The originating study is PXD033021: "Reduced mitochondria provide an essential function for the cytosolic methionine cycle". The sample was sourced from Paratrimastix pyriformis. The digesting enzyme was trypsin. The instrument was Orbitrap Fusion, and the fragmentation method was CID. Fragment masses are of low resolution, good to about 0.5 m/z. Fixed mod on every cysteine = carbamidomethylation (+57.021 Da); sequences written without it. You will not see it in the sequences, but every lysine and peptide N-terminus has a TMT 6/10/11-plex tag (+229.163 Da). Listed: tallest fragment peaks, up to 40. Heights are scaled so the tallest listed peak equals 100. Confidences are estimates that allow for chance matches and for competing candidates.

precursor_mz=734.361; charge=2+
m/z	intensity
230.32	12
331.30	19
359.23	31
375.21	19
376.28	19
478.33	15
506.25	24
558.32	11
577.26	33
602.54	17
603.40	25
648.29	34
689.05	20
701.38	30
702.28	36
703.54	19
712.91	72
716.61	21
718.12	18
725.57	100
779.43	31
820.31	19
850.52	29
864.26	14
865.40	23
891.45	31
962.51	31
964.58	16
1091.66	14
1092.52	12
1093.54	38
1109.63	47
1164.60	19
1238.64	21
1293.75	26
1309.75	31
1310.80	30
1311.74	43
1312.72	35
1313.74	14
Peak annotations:
| m/z | ion |
|---|---|
| 375.21 | y3 +AQ[+0.9840]R |
| 820.31 | y7 |
| 891.45 | y8 +A |
| 962.51 | y9 +A |
| 1109.63 | y10 +F |
| 359.23 | b1 +E |
| 506.25 | b2 +F |
| 577.26 | b3 +A |
| 648.29 | b4 +A |
| 779.43 | b5 +M |
| 850.52 | b6 +A |
| 964.58 | b7 +N |
| 1093.54 | b8 +E |
| 1164.60 | b9 +A |
| 1293.75 | b10 +Q[+0.9840] |
| 1091.66 | y10-18 |
| 331.30 | a1 |
| 478.33 | a2 |
| 725.57 | precursor-18^2 |
| 1092.52 | y10-18+i |
Peptide call: EFAAMANEAQ[+0.9840]R (confident)
Calculated mass: 1466.7027 Da; Share of listed intensity explained: 53%; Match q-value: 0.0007; Protein match: Alpha-actinin A (PAPYR_10900, A0ABQ8U4V7); Location: 541-551; Neutral mass: 1466.707 Da; Order not fixed by the main ion series: none